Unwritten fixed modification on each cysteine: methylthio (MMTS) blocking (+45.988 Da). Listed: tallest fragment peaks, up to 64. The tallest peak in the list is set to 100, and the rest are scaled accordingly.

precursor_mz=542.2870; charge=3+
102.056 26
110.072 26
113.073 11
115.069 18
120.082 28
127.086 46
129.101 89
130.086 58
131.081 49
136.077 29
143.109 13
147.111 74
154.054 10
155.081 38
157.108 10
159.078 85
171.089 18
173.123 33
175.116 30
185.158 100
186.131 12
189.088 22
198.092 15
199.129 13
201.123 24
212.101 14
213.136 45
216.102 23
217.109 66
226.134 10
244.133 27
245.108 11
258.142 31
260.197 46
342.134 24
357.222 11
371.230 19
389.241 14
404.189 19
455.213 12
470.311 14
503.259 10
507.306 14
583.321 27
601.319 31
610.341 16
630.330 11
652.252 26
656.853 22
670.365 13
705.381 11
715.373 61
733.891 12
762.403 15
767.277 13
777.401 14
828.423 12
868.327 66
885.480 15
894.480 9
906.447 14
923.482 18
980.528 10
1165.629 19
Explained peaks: 147.111 (y1) | 260.197 (y2) | 389.241 (y3) | 601.319 (y5) | 894.480 (y7) | 1165.629 (y10) | 583.321 (y10++) | 656.853 (y11++) | 705.381 (y12++) | 733.891 (y13++) | 762.403 (y14++) | 159.078 (b2) | 129.101 (y1-H2O) | 130.086 (y1-NH3) | 371.230 (y3-H2O) | 131.081 (a2) | 212.101 (internal GGP) | 455.213 (internal PDEL) | 102.056 (immonium E) | 110.072 (immonium H) | 120.082 (immonium F)
Proposed peptide: TGGPFGTIRHPDELK
Chance of being right: 99%
Not ruled out: none found
Modified residues: none | Molecular formula: C72H113N21O22 | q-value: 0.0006 | Residues the ladder does not order: G6-I8, R9-H10, P11-D12
Likely co-fragmented peptide: LVTDCVGGDR, 2+, precursor 540.74. Ions: 404.189 (y4) | 503.259 (y5) | 652.252 (y6) | 767.277 (y7) | 868.327 (y8)

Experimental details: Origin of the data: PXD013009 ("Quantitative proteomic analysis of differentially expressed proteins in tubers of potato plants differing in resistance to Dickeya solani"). Material from Solanum tuberosum was analysed. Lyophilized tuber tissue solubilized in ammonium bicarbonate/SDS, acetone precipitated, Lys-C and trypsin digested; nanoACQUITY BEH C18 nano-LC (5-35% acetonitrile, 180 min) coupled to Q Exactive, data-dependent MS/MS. Recorded for this sample: material: tuber tissue. Peptides were produced with trypsin as the protease. Measured on Q Exactive.